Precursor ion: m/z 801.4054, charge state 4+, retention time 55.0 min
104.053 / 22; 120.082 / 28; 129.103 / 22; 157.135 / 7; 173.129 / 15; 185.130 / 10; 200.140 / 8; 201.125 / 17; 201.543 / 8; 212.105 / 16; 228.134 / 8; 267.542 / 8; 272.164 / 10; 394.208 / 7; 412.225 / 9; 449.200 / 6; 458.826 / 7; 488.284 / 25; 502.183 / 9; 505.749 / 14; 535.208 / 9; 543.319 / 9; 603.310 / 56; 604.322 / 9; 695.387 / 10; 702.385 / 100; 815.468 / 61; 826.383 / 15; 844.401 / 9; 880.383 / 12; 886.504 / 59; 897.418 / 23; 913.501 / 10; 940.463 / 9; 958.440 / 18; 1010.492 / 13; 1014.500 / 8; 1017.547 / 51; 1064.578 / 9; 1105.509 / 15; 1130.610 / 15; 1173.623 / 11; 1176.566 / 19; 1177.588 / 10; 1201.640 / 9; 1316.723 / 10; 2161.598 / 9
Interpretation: SLATGIGDEGGFAPNLNSNADALMAIVDAIER (prob. 90%)
Mods: none
Precursor error: +9.8 ppm
Backbone bonds with an ion: 15 of 31
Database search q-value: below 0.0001
Taxon: Acididesulfobacillus acetoxydans
Neutral mass: 3201.592 Da
Order not shown by the fragments: S1-L2, T4-I6, G7-E9, P14-D21, A29-R32
Annotated peaks: 104.053 immonium M | 120.082 immonium F | 157.135 internal-LA-CO | 173.129 a2 | 185.130 internal-LA | 200.140 internal-NL-CO | 201.125 b2 | 212.105 internal-PN | 228.134 internal-NL | 272.164 b3 | 412.225 b5-H2O | 488.284 y4 | 543.319 b6 | 603.310 y5 | 702.385 y6 | 815.468 y7 | 826.383 b9-H2O | 844.401 b9 | 886.504 y8 | 958.440 b11 | 1017.547 y9 | 1105.509 b12 | 1130.610 y10 | 1176.566 b13 | 1201.640 y11

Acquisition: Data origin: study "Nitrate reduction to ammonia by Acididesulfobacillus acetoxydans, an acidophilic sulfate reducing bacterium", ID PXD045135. Sample from Acididesulfobacillus acetoxydans. Recorded for this sample: strain: DSM 29876; material: cells; medium: anoxic basal medium with glycerol and yeast extract; time: mid-exponential phase; treatment: nitrate as electron acceptor (20 mM nitrate). The digest was prepared with trypsin. Instrument: Orbitrap Exploris 480; fragmentation: HCD.